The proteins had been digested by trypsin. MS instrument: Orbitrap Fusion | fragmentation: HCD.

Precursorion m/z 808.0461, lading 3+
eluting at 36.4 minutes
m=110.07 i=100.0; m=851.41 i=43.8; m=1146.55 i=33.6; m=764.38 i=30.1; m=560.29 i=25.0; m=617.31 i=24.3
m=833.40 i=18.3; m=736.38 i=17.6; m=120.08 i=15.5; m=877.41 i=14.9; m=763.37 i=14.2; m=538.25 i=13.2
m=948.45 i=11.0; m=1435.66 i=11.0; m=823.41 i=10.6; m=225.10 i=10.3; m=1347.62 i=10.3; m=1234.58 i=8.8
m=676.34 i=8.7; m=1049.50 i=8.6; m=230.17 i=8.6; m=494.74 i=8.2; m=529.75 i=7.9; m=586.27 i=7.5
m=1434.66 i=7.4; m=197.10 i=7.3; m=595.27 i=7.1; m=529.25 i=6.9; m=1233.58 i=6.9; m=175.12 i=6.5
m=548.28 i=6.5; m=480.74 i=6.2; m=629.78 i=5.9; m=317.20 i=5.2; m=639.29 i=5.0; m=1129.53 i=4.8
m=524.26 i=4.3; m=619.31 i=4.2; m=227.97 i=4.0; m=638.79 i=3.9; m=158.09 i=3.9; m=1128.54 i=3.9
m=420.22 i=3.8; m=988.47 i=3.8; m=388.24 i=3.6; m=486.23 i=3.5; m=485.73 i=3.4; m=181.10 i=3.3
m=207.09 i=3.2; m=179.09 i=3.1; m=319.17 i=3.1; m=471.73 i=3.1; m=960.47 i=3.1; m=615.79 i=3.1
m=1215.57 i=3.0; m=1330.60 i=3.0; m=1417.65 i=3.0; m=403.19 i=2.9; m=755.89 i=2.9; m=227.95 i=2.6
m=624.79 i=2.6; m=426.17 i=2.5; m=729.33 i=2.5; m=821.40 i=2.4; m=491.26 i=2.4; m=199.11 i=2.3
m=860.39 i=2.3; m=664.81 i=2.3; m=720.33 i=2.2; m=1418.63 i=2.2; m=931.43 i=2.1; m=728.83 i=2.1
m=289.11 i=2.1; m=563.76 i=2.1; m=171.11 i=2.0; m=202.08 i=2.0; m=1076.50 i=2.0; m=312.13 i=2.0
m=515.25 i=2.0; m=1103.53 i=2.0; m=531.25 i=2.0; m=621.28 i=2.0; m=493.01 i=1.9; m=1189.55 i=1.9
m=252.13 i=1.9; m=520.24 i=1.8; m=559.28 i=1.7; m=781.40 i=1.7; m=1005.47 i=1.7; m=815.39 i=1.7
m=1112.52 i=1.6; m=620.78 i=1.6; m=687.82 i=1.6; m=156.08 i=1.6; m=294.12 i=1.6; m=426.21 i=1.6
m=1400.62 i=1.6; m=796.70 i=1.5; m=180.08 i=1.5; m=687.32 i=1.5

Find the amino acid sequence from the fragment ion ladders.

The 3+ precursor at m/z 808.0461 corresponds to a neutral mass of 2421.116 Da.

Start at 19.018 (water plus a proton) and follow the y series from the C-terminus:
y1 175.12: +156.10 = R
y3 319.17: +144.05 = a gap that may be G + S (this step gives no order)
y4 420.22: +101.05 = T
y5 491.26: +71.04 = A
y6 548.28: +57.02 = G
y7 619.31: +71.03 = A
y8 676.34: +57.03 = G
y9 763.37: +87.03 = S
y10 877.41: +114.04 = N
y11 948.45: +71.04 = A
y12 1049.50: +101.05 = T
y13 1146.55: +97.05 = P
y14 1233.58: +87.03 = S
y15 1347.62: +114.04 = N
y16 1434.66: +87.04 = S
From: last y ion; to: whole peptide (MH+); difference: 987.46 = residues not identified by this step

The b series is read from the N-terminus and starts from a proton (1.007):
b1 317.20: +316.19 = S with the terminal +229.16
b2 388.24: +71.04 = A
b4 560.29: +172.05 = a gap that may be D + G (this step gives no order)
b5 617.31: +57.02 = G
b6 764.38: +147.07 = F
b7 851.41: +87.03 = S
b8 988.47: +137.06 = H
b10 1189.55: +201.08 = a gap that may be N + S (this step gives no order)

These steps get as far as [TMT6plex]-SA<172.05>GFSHSNSPTANSGAGAT<144.05>R, leaving the gaps open.

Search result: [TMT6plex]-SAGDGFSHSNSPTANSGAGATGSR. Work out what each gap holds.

172.05: GD, 172.048 by calculation
144.05: GS, 144.053 by calculation
Its calculated mass is 2421.111 Da, and the precursor gives 2421.116.

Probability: 0.99
Ions assigned: 110.07 [Imm-H]; 120.08 [Imm-F]; 158.09 [y1-17]; 171.11 [internal PT-28]; 175.12 [y1]; 181.10 [internal PT-18]; 197.10 [internal SH-28]; 199.11 [internal PT]; 202.08 [internal SN]; 207.09 [internal SH-18]; 225.10 [internal SH]; 230.17 [tag ion]; 289.11 [internal SNS]; 294.12 [internal SHS-18]; 312.13 [internal SHS]; 317.20 [b1]; 319.17 [y3]; 388.24 [b2]; 403.19 [y4-17]; 420.22 [y4]; 426.17 [internal SHSN]; 485.73 [b8-18^2]; 486.23 [b8-18^2 isotope]; 491.26 [y5]; 494.74 [b8^2]; 529.25 [b9-18^2]; 529.75 [b9-18^2 isotope]; 531.25 [y6-17]; 538.25 [b9^2]; 548.28 [y6]; 560.29 [b4]; 586.27 [b10-18^2]; 595.27 [b10^2]; 617.31 [b5]; 619.31 [y7]; 629.78 [b11-18^2]; 638.79 [b11^2]; 639.29 [b11^2 isotope]; 676.34 [y8]; 687.32 [b12^2]; 687.82 [b12^2 isotope]; 728.83 [b13-18^2]; 729.33 [b13-17^2]; 736.38 [a6]; 763.37 [y9]; 764.38 [b6]; 823.41 [a7]; 833.40 [b7-18]; 851.41 [b7]; 860.39 [y10-17]; 877.41 [y10]; 931.43 [y11-17]; 948.45 [y11]; 960.47 [a8]; 988.47 [b8]; 1049.50 [y12]; 1128.54 [y13-18]; 1129.53 [y13-17]; 1146.55 [y13]; 1189.55 [b10]; 1215.57 [y14-18]; 1233.58 [y14]; 1234.58 [y14 isotope]; 1330.60 [y15-17]; 1347.62 [y15]; 1434.66 [y16]; 1435.66 [y16 isotope]